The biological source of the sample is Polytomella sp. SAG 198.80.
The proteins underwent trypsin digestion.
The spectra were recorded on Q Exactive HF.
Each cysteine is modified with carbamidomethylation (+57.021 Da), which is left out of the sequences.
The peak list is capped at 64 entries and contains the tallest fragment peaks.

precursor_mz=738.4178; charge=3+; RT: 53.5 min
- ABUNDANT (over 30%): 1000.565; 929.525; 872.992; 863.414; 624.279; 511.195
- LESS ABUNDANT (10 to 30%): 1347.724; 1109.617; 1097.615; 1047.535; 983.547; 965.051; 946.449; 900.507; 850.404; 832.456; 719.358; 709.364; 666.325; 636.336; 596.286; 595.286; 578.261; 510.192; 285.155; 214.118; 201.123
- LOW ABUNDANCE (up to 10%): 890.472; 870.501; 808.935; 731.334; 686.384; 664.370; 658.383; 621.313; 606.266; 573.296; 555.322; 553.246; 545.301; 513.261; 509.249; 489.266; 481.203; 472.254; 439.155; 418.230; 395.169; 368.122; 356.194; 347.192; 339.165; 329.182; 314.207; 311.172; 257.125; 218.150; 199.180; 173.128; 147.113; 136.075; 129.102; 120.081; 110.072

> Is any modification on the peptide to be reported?
The answer is no.

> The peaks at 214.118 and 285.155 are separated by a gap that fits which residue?
The gap comes to 71.037. The residue that fits is alanine (A), residue mass 71.037.

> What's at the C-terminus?
K, that is, lysine.

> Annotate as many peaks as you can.
| m/z | ion |
|---|---|
| 147.113 | y1 |
| 218.150 | y2 |
| 347.192 | y3 |
| 418.230 | y4 |
| 489.266 | y5 |
| 636.336 | y6 |
| 832.456 | y8 |
| 1347.724 | y13 |
| 872.992 | y17++ |
| 929.525 | y18++ |
| 965.051 | y19++ |
| 1000.565 | y20++ |
| 214.118 | b2 |
| 285.155 | b3 |
| 356.194 | b4 |
| 129.102 | y1-H2O |
| 201.123 | y2-NH3 |
| 329.182 | y3-H2O |
| 339.165 | b4-NH3 |
| 257.125 | int NAA |
| 120.081 | immonium F |

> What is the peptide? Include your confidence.
* VNAALGALRPFLTGPVFAAEAK: 99%

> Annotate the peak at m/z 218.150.
You are looking at y2 at m/z 218.150, which corresponds to the last 2 residues (AK), charge 1+.

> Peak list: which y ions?
y1, y2, y3, y4, y5, y6, y8, y13, y17, y18, y19 and y20.